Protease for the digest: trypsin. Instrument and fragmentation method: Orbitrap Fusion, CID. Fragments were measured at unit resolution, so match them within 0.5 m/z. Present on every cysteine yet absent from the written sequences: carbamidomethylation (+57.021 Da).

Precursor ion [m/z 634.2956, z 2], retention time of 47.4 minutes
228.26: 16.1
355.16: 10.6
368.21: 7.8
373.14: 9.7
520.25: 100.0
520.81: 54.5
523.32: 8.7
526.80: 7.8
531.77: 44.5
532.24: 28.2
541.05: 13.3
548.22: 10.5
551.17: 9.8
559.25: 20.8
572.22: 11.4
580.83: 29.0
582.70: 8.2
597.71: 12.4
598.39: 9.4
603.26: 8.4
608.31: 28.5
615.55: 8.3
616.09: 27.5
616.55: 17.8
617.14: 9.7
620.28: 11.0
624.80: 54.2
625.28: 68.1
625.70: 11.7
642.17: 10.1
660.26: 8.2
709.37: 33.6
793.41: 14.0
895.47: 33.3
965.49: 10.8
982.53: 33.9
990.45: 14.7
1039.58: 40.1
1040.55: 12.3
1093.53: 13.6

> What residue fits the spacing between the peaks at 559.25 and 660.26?
The residue matching the gap of 101.01 is threonine (T), residue mass 101.05.

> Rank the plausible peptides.
#1 GDLSGETGYNVR (99%)

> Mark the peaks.
355.16: b4-H2O+, 373.14: b4+, 548.22: y10++, 551.17: y4+, 559.25: b6+, 608.31: y5+, 625.28: prec-H2O++, 660.26: b7+, 709.37: y6+, 895.47: y8+, 965.49: y9-NH3+, 982.53: y9+, 1093.53: b11+

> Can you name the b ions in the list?
b4, b6, b7 and b11.